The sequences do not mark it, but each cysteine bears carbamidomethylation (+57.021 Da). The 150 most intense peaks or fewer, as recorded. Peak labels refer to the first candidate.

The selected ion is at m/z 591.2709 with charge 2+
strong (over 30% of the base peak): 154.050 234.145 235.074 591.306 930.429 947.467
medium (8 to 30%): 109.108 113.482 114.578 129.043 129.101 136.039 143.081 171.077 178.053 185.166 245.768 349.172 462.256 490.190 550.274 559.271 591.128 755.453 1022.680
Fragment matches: 129.101 y1-H2O | 171.077 b2-CH4SO | 234.145 y2 | 235.074 b2 | 349.172 y3 | 462.256 y4 | 559.271 parent-CH4SO^2 | 947.467 y8
Rank 1: SM(ox)QEVELDSK
Confidence in the match: 90%
Competing matches: none close
Mods: oxidation on M2
Elemental formula: C47H80N12O21S
Theoretical neutral mass: 1180.5282 Da
Precursor error: -0.8 ppm
Explained intensity: 41%
Cleavages seen: 4 of 9
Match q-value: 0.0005
Protein: Guanine nucleotide-binding protein-like 3 homolog (Ns1, Q8MT06)
Residues: 304-313
Precursor neutral mass: 1180.527 Da

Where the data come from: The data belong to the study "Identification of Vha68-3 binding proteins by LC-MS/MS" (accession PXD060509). Sample source (organism): Drosophila melanogaster. Sample details: strain: S2 cell line; material: cells; extract: anti-HA immunoprecipitate, in-gel digest. Cleaved with trypsin. The mass spectrometer used for acquisition was Orbitrap Fusion Lumos. Multiply charged fragments may be listed at their singly charged m/z, since the data were charge-deconvoluted.